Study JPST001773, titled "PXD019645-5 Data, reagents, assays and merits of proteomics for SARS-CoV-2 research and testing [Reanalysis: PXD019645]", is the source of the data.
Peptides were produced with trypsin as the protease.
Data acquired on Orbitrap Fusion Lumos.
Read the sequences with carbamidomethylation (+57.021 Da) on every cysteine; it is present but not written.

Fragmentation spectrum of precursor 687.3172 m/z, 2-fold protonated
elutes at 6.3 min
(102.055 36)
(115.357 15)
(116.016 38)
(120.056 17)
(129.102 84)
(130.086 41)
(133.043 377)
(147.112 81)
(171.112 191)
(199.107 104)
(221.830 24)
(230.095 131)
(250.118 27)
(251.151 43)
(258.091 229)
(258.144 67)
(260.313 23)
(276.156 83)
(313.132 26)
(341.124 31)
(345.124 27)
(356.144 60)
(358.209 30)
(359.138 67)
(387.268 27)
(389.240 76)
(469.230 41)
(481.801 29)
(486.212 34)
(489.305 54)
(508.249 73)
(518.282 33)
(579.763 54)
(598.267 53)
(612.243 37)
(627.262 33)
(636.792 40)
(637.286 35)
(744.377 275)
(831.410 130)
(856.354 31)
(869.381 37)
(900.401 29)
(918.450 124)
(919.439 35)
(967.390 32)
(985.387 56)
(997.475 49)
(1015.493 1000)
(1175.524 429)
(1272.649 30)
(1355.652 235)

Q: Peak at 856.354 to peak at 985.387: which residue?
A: They sit 129.033 apart, and that matches glutamate (E) (residue mass 129.043).

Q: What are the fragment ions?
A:
147.112,y1 +K
276.156,y2 +E
389.240,y3 +L
518.282,y4 +E
744.377,y6 +PE
831.410,y7 +S
918.450,y8 +S
1015.493,y9 +P
508.249,y9^2+
1175.524,y10 +C
636.792,y11^2+ +P
199.107,b2 +TP
359.138,b3 +C
856.354,b8
985.387,b9 +E
129.102,y1-H2O
130.086,y1-NH3
258.144,y2-H2O
997.475,y9-H2O
341.124,b3-H2O
612.243,b6-H2O
967.390,b9-H2O
171.112,a2
230.095,int. PC-CO
258.091,int. PC
345.124,int. CPS
356.144,int. PEE
469.230,int. PEEL
627.262,int. PSSPEE
102.055,E immonium
133.043,C(cam) immonium

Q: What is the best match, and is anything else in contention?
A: TPCPSSPEELEK
Match confidence: 0.99

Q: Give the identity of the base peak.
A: For m/z 1015.493, the assignment is y9: the last 9 residues (PSSPEELEK), charge 1+.

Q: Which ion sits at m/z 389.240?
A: m/z: 389.240 | Ion: y3 | Description: the last 3 residues (LEK), charge 1+